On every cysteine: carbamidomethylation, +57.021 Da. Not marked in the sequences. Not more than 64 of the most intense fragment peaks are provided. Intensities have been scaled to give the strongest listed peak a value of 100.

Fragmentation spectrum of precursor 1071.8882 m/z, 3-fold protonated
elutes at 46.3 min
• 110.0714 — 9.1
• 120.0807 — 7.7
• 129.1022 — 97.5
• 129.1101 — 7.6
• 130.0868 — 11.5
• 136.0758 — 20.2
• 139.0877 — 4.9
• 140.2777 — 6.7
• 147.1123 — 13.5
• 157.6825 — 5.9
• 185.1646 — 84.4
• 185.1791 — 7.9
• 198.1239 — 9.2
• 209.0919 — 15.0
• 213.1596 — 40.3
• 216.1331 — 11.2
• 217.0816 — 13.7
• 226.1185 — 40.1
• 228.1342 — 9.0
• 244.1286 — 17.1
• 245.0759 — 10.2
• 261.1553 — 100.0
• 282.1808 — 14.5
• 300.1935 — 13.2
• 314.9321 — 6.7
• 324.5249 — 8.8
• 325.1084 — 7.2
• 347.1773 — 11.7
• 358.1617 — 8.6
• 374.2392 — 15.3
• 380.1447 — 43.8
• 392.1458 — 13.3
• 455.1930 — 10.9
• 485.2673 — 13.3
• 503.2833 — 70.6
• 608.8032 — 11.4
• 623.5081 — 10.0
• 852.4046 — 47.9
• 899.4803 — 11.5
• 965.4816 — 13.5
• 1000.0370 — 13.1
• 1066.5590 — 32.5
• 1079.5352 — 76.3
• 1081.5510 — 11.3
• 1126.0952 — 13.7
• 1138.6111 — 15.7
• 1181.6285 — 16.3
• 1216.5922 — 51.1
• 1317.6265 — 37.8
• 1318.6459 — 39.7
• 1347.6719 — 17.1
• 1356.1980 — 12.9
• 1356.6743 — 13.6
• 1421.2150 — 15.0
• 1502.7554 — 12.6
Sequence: LVSEYMSKKIKVDEFVTHNLSFDEINK [very strong]
Precursor error: +0.0 ppm
Share of listed intensity explained: 80%
Protein's organism: Homo sapiens
Measured neutral mass: 3212.643 Da
Residues whose order the peaks leave open: L1-V2, E4-K8, I10-F15, S21-D23
Peak annotations:
mz,ion
110.0714,H immonium
120.0807,F immonium
129.1022,y1-18
130.0868,y1-17
136.0758,Y immonium
147.1123,y1
185.1646,a2
198.1239,int. SK-18
213.1596,b2
216.1331,int. SK
217.0816,int. SE
228.1342,int. NL
244.1286,y2-17
245.0759,int. DE
261.1553,y2
282.1808,b3-18
300.1935,b3
347.1773,int. MSK
358.1617,int. DEI
374.2392,y3
380.1447,int. SEY
392.1458,int. DEF
485.2673,y4-18
503.2833,y4
608.8032,y10^2+
852.4046,y7
899.4803,b15^2+
965.4816,y8
1066.5590,b9
1079.5352,y9
1138.6111,y19^2+
1181.6285,b20^2+
1216.5922,y10
1317.6265,y11
1347.6719,b23-17^2+
1356.1980,b23^2+

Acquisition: Organism(s): Homo sapiens. The proteins were cleaved with trypsin. MS2 fragmentation method: HCD.